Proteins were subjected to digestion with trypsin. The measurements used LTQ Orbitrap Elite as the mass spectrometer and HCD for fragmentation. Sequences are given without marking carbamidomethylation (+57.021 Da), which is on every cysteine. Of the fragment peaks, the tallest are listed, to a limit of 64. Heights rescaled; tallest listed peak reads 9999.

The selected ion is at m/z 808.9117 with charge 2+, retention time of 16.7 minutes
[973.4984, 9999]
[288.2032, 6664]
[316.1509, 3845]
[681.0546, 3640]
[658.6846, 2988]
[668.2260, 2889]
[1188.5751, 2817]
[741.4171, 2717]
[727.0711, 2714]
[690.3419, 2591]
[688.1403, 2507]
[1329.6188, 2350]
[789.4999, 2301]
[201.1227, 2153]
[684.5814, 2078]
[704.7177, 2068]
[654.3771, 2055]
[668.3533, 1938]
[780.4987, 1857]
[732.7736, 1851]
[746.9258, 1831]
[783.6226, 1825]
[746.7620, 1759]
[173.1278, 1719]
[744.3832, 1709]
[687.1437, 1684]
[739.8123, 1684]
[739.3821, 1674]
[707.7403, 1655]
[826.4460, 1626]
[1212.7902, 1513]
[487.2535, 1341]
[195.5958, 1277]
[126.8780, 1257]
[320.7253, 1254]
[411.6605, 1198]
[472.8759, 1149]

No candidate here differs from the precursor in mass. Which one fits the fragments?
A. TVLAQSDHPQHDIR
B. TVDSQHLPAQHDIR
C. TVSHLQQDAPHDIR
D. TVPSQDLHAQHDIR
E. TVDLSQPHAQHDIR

Answer: E

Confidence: 99%
Fragment annotation:
mz,ion
173.1278,a2
201.1227,b2
288.2032,y2
316.1509,b3
487.2535,y8++
668.3533,y5
739.3821,y6
973.4984,y8
1188.5751,y10
1329.6188,b12